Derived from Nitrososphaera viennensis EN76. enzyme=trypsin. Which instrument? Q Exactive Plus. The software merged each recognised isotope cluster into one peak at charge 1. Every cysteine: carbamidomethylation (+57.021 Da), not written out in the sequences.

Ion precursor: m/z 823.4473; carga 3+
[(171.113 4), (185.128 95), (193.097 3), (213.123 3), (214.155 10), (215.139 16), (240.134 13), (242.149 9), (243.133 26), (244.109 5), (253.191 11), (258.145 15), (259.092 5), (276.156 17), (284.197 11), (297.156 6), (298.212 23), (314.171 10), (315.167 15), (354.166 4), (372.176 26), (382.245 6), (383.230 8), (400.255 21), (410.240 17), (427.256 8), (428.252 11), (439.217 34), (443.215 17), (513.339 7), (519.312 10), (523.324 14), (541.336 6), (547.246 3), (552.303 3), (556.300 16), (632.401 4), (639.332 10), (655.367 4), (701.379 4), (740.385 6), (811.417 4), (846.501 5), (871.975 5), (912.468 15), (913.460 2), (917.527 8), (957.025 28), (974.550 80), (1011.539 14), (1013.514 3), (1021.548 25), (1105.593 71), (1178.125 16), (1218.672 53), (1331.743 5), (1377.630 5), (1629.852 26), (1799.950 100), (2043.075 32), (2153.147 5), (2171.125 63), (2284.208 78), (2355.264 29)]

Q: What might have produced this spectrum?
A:
- IALEELGIIDRSFVTATSLYEK [99%]

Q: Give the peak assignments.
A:
* 1799.950 = y16+
* 185.128 = b2+
* 2284.208 = y20+
* 2171.125 = y19+
* 439.217 = y3+
* 2355.264 = y21+
* 957.025 = y17++
* 243.133 = internal LE
* 372.176 = internal LEE
* 1629.852 = y14+
* 1021.548 = y18++
* 298.212 = b3+
* 443.215 = internal ALEE
* 276.156 = y2+
* 556.300 = b5+
* 1178.125 = y21++
* 215.139 = internal LE-CO
* 912.468 = y8+
* 258.145 = y2-H2O+
* 1011.539 = y9+
* 284.197 = internal LGI
* 639.332 = y5+
* 314.171 = internal ALE
* 427.256 = b4+
* 740.385 = y6+
* 259.092 = internal EE
* 871.975 = y15++
* 811.417 = y7+
* 701.379 = y12++
* 171.113 = internal LG
* 354.166 = internal LEE-H2O
* 552.303 = y4+

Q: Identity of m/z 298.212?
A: The ion b3+ accounts for m/z 298.212: the first 3 residues (IAL), charge 1+.